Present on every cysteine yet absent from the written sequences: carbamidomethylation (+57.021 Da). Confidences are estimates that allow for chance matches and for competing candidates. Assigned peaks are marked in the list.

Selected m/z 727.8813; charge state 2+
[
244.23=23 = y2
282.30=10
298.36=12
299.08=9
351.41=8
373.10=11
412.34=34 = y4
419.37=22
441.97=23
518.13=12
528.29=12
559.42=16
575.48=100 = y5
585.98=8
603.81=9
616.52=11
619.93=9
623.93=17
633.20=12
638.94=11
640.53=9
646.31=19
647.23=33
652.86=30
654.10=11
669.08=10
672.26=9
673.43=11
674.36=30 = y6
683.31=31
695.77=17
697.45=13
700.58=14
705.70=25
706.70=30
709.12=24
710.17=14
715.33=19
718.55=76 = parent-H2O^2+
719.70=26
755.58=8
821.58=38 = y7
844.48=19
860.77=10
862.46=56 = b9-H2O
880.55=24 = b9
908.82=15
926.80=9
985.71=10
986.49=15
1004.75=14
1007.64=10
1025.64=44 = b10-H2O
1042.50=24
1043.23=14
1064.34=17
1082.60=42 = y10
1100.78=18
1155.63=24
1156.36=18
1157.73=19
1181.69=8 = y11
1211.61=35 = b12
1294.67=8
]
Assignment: TATVSSSFVYPAPK
Reliability: 0.99
Close rivals: nothing close
Chemical formula: C67H103N15O21
Calculated monoisotopic mass: 1453.7453 Da
Matched intensity: 39%
Backbone bonds with an ion: 7 of 13
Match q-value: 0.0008
Protein: ATP-citrate synthase (M408DRAFT_13686, A0A0C3BPI3)
Protein positions: 28-41
Species: Serendipita vermifera
Measured neutral mass: 1453.748 Da

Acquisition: Origin (species): Serendipita vermifera MAFF 305830. Recorded for this sample: method: 2D LC-MS/MS, LTQ Orbitrap. Enzymatic digestion was performed using trypsin. Fragment tolerance: 0.5 m/z.